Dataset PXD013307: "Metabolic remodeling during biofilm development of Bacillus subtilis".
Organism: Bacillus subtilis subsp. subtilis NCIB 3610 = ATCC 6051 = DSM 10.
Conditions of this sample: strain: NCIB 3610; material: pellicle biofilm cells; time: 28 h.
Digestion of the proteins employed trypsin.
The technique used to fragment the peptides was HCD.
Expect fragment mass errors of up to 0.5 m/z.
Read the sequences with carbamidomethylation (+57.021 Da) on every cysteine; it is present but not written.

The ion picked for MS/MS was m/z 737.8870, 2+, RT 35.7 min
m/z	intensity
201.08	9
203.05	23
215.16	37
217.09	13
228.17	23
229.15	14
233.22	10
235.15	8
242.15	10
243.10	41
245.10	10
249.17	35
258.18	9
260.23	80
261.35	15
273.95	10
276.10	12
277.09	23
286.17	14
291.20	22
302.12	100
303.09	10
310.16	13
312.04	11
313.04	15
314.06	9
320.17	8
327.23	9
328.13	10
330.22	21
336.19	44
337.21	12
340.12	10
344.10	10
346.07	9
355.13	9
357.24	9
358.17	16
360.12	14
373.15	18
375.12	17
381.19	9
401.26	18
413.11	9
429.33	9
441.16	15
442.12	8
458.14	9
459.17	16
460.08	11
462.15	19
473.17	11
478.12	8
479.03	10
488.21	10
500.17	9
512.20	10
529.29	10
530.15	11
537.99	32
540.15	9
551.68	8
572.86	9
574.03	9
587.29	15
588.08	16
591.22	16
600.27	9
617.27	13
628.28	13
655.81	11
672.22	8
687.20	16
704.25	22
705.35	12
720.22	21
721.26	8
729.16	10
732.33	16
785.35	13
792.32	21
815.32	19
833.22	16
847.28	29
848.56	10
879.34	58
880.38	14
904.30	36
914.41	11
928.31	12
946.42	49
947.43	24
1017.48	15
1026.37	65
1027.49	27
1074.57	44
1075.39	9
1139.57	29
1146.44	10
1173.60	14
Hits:
  SDVVKVDDELDLK	very strong, 99%
PTMs: none
Molecular formula: C63H107N15O25
Calculated monoisotopic mass: 1473.7563 Da
Precursor mass error: +2.2 ppm
Explained intensity: 29%
Bond coverage: 10 of 12
From protein: Small ribosomal subunit protein bS1 homolog (ypfD, P38494)
Location: 58-70
Neutral mass: 1473.759 Da
Specificity: one end was not made by the enzyme
Order not fixed by the main ion series: S1-D2, L12-K13
Ion assignments: y2 260.23; y3 375.12; y4 488.21; y5 617.27; y6 732.33; y8 946.42; y9 1074.57; y9 2+ 537.99; y10 1173.60; b2 203.05; b3 302.12; b4 401.26; b5 529.29; b6 628.28; y2-H2O 242.15; y3-H2O 357.24; b5-NH3 512.20; a4 373.15; prec-H2O 2+ 729.16; y8 13C 947.43; y9 13C 1075.39